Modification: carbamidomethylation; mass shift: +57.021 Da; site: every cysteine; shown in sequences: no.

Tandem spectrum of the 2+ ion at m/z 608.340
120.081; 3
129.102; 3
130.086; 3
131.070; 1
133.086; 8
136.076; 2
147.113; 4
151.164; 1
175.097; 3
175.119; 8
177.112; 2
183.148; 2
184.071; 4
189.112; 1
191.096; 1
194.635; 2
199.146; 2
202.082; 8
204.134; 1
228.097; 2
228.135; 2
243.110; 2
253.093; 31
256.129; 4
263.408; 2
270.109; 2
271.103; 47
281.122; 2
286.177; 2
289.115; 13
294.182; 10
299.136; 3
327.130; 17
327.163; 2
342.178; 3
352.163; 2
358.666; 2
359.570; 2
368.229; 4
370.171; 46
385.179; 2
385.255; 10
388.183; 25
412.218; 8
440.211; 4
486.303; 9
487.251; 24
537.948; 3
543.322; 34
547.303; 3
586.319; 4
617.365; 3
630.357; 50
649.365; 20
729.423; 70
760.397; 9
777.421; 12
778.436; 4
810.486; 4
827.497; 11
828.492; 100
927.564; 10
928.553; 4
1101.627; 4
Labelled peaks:
* 175.12 = y1 +R
* 385.26 = y3 +PI
* 486.30 = y4 +T
* 543.32 = y5 +G
* 630.36 = y6 +S
* 729.42 = y7 +V
* 828.49 = y8 +V
* 927.56 = y9 +V
* 1101.63 = y11 +SS
* 202.08 = b2 +[Carbamyl]-AS
* 289.12 = b3 +S
* 388.18 = b4 +V
* 487.25 = b5 +V
* 586.32 = b6 +V
* 368.23 = y3-NH3
* 810.49 = y8-H2O
* 184.07 = b2-H2O
* 271.10 = b3-H2O
* 370.17 = b4-H2O
* 199.15 = internal VV
* 256.13 = internal GTP
* 286.18 = internal SVV
Rank 1: [Carbamyl]-ASSVVVSGTPIR, probability 0.99
Modifications: carbamylation on the N-terminus
Elemental formula: C51H90N16O18
Cleavages seen: 10 of 11
Protein match: Fumarylacetoacetase (FAH, P16930)
Location: 163-174
Organism: Homo sapiens

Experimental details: This sample is of Homo sapiens origin. Experimental condition: run type: fraction series; strain: HEK293; material: cells; fraction: 11. Cleaved with trypsin. The data were collected using HCD fragmentation.